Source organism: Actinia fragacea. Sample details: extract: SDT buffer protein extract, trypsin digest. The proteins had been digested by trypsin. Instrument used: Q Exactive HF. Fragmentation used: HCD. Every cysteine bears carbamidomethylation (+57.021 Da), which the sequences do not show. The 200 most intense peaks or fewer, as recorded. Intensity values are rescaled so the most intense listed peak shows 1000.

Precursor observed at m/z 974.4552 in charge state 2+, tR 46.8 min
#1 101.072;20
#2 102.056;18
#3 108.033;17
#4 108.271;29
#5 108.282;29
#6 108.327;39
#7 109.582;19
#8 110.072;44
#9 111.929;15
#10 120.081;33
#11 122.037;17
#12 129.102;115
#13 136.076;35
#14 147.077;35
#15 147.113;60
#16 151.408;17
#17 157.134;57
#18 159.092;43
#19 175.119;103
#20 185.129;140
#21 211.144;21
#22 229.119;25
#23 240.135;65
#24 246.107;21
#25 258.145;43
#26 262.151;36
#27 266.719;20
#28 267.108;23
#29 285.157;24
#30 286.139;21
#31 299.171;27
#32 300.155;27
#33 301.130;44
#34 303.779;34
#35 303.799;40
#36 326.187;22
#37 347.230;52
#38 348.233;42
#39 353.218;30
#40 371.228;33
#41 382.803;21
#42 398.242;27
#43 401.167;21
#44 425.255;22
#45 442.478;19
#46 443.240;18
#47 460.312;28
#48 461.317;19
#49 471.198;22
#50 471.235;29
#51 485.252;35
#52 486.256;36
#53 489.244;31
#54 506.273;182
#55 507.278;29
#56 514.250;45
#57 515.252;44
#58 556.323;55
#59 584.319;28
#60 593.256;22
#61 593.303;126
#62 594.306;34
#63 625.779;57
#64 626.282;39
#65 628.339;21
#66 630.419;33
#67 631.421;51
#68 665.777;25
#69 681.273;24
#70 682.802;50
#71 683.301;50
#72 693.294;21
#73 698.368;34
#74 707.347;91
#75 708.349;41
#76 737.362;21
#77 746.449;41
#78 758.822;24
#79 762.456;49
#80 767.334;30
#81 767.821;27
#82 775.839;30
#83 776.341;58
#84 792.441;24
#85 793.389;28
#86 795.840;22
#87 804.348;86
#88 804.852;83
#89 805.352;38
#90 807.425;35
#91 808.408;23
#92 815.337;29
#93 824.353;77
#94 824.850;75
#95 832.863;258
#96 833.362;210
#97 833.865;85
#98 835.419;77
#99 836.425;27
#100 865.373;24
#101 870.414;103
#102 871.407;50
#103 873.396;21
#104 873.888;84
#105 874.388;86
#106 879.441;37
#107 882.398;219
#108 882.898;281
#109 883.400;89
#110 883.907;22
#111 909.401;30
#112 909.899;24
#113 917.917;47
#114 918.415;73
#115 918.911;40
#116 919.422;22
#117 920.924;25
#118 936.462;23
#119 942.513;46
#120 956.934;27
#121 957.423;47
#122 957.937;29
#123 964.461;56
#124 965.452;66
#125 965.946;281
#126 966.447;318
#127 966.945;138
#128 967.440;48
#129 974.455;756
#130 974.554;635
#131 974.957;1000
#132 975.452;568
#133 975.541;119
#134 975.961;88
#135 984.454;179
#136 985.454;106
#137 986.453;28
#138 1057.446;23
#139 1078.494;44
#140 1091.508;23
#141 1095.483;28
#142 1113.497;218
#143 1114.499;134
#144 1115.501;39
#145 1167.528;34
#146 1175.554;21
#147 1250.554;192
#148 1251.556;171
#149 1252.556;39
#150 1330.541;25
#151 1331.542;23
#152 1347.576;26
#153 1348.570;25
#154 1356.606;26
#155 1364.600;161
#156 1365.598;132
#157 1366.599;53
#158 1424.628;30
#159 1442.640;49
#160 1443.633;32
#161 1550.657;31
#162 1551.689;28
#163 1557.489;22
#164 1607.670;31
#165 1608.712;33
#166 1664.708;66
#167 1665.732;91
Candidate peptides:
1) LAVGGWNHENYNSPFSR - 99%
PTMs: none | Formula: C87H122N26O26 | Monoisotopic mass: 1946.9024 Da | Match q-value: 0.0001 | Source protein: Acidic mammalian chitinase-like (LOC116307680, A0A6P8J1N3) | Location: 92-108 | Measured neutral mass: 1946.896 Da | Specificity: one end was not made by the enzyme | Stretches of unproven order: P14-F15
Peak labels: {"102.056": "imm E", "110.072": "imm H", "120.081": "imm F", "136.076": "imm Y", "157.134": "a(2)", "159.092": "imm W", "175.119": "y(1)", "185.129": "b(2)", "262.151": "y(2)", "267.108": "int. HE", "285.157": "int. AVGG", "301.130": "int. WN", "398.242": "b(5)", "489.244": "y(4)-NH3", "506.273": "y(4)", "507.278": "y(4) M+1", "556.323": "a(6)", "584.319": "b(6)", "593.303": "y(5)", "594.306": "y(5) M+1", "625.779": "y(10) 2+", "626.282": "y(10) 2+ M+1", "682.802": "y(11) 2+", "683.301": "y(11) 2+ M+1", "698.368": "b(7)", "707.347": "y(6)", "708.349": "y(6) M+1", "767.334": "y(12)-NH3 2+", "775.839": "y(12) 2+", "795.840": "y(13)-NH3 2+", "804.348": "y(13) 2+", "804.852": "y(13) 2+ M+1", "805.352": "y(13) 2+ M+2", "807.425": "a(8)", "824.353": "y(14)-NH3 2+", "824.850": "y(14)-NH3 2+ M+1", "832.863": "y(14) 2+", "833.362": "y(14) 2+ M+1", "833.865": "y(14) 2+ M+2", "835.419": "b(8)", "836.425": "b(8) M+1", "870.414": "y(7)", "873.396": "y(15)-H2O 2+", "873.888": "y(15)-NH3 2+", "874.388": "y(15)-NH3 2+ M+1", "882.398": "y(15) 2+", "882.898": "y(15) 2+ M+1", "883.400": "y(15) 2+ M+2", "883.907": "y(15) 2+ M+3", "909.401": "y(16)-NH3 2+", "909.899": "y(16)-NH3 2+ M+1", "917.917": "y(16) 2+", "918.415": "y(16) 2+ M+1", "918.911": "y(16) 2+ M+2", "936.462": "a(9)", "964.461": "b(9)", "965.452": "prec-H2O 2+", "965.946": "prec-NH3 2+", "966.447": "prec-NH3 2+ M+1", "966.945": "prec-NH3 2+ M+2", "967.440": "prec-NH3 2+ M+3", "974.455": "prec 2+", "974.957": "prec 2+ M+1", "975.452": "prec 2+ M+2", "975.961": "prec 2+ M+3", "984.454": "y(8)", "985.454": "y(8) M+1", "986.453": "y(8) M+2", "1078.494": "b(10)", "1095.483": "y(9)-H2O", "1113.497": "y(9)", "1114.499": "y(9) M+1", "1115.501": "y(9) M+2", "1250.554": "y(10)", "1251.556": "y(10) M+1", "1252.556": "y(10) M+2", "1347.576": "y(11)-NH3", "1348.570": "y(11)-NH3 M+1", "1364.600": "y(11)", "1365.598": "y(11) M+1", "1366.599": "y(11) M+2", "1424.628": "b(13)-H2O", "1442.640": "b(13)", "1443.633": "b(13) M+1", "1664.708": "y(14)"}